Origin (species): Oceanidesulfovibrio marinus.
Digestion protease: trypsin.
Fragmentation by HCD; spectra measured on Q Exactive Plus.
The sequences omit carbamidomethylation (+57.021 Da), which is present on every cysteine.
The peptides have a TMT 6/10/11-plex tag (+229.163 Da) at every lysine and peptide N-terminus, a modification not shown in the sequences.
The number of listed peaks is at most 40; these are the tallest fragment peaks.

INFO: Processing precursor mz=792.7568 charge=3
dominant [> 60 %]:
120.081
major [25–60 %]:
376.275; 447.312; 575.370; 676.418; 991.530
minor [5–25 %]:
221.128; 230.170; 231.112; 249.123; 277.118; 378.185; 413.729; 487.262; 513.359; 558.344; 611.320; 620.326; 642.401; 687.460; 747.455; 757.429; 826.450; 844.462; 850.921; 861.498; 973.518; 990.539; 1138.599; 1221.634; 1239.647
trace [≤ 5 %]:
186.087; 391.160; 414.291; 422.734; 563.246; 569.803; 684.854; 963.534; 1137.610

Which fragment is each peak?
- y1 +K, 376.28
- y2 +A, 447.31
- y3 +Q, 575.37
- y4 +T, 676.42
- y5 +A, 747.46
- y6 +N, 861.50
- y7 +E, 990.54
- y8 +F, 1137.61
- b2 +AL, 414.29
- b3 +V, 513.36
- b4 +E, 642.40
- b5 +D, 757.43
- b6 +S, 844.46
- b7 +F, 991.53
- b8 +F, 1138.60
- b9 +T, 1239.65
- y3-17, 558.34
- y7-17^2, 487.26
- y9-17^2, 611.32
- y10-17^2, 684.85
- b6-18, 826.45
- b7-18, 973.52
- b9-18, 1221.63
- a7, 963.53
- internal-NA, 186.09
- internal-FT-28, 221.13
- internal-FT-18, 231.11
- internal-FT, 249.12
- internal-FE, 277.12
- internal-FEN, 391.16
- immonium F, 120.08
- cleaved tag, 230.17

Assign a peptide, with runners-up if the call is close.
1) ALVEDSFFTFENATQAK | 99%

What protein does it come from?
histidine kinase (E8L03_04345, A0ABX6NF29), residues 307 to 323; the same sequence is also encoded elsewhere (other genes: 1).

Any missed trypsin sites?
It has none.

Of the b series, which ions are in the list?
b2, b3, b4, b5, b6, b7, b8 and b9.

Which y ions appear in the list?
y1, y2, y3, y4, y5, y6, y7 and y8.